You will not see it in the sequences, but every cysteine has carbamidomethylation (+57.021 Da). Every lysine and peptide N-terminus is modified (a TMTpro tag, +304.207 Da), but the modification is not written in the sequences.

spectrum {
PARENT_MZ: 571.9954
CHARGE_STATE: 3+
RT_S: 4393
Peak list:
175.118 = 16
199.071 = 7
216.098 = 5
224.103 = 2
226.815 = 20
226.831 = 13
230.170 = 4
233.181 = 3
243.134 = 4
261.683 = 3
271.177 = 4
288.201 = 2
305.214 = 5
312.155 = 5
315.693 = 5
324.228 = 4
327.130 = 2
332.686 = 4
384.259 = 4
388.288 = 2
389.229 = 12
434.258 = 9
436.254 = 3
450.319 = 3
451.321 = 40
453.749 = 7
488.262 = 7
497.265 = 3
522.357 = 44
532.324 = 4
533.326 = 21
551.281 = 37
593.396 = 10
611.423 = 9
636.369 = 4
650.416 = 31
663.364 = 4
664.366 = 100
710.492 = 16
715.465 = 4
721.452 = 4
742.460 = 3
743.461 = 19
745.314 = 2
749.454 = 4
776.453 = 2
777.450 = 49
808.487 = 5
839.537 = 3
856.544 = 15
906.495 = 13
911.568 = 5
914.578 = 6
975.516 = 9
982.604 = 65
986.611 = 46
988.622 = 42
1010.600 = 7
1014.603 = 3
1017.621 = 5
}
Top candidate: MDLLESAGAAK (high)
PTMs: only the fixed ones | Formula: C62[13C]14H130N14[15N]4O23S | Theoretical neutral mass: 1712.9628 Da | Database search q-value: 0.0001 | Observed mass: 1712.964 Da | Stretches of unproven order: none
Matched peaks:
int SAG 216.098
int LE 243.134
y2^2 261.683
tag ion 305.214
b1 436.254
y1 451.321
y2 522.357
b2 551.281
y3 593.396
a3 636.369
y4 650.416
b3 664.366
y5 721.452
a4 749.454
b4 777.450
y6 808.487
b5 906.495
b6-H2O 975.516
Probably co-isolated: EVPILLR [z=2] - y1 175.118, y2 288.201, b2 533.326, y5 611.423, y6 710.492, b4 743.461, b5 856.544

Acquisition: Digestion enzyme: trypsin. The data come from Orbitrap Fusion Lumos.